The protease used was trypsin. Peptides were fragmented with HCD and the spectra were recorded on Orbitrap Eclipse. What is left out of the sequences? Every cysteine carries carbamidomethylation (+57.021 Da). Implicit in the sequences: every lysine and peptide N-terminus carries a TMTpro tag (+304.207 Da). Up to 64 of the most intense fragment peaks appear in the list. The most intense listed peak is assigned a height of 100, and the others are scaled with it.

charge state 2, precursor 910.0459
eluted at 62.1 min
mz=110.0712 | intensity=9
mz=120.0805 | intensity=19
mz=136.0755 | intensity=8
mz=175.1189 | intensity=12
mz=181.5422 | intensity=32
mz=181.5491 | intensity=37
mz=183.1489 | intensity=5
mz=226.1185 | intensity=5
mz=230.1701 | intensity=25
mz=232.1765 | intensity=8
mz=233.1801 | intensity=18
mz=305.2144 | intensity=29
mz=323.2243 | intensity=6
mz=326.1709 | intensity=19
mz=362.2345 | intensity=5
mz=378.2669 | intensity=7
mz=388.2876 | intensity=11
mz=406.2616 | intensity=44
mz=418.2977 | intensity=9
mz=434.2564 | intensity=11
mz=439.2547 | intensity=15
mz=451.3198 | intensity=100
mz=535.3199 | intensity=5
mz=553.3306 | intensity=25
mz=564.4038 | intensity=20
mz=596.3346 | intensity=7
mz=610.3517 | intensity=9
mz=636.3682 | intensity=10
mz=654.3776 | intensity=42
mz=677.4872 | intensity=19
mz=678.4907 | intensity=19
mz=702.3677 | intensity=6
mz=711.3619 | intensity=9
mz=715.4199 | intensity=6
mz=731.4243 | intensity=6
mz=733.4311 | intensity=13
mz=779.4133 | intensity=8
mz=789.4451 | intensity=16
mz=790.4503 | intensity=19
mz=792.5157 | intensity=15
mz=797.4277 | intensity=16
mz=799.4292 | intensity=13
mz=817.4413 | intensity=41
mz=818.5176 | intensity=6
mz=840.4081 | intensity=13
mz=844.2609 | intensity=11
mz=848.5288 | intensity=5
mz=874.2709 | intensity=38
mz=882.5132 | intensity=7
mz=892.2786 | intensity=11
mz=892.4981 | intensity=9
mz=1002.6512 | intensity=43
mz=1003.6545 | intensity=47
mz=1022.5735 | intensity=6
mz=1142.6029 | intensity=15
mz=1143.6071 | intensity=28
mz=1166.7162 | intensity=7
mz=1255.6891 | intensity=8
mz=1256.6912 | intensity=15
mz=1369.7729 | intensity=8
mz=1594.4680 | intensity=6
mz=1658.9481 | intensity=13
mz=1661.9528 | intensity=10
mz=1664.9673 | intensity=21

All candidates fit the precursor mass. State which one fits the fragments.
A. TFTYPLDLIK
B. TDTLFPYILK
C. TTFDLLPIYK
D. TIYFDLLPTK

Result: A, TFTYPLDLIK. b and y ions matched in the spectrum: 11 for A, 6 for B, 3 for C and 2 for D.

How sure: very strong, 99%
Marked peaks: {"120.0805": "imm(F)", "136.0755": "imm(Y)", "305.2144": "intact tag", "326.1709": "int PLD", "378.2669": "a_1", "406.2616": "b_1", "439.2547": "int PLDL", "451.3198": "y_1", "535.3199": "b_2-H2O", "553.3306": "b_2", "564.4038": "y_2", "636.3682": "b_3-H2O", "654.3776": "b_3", "677.4872": "y_3", "789.4451": "a_4", "792.5157": "y_4", "799.4292": "b_4-H2O", "817.4413": "b_4", "1002.6512": "y_6", "1003.6545": "y_6 isotope", "1142.6029": "b_7", "1255.6891": "b_8"}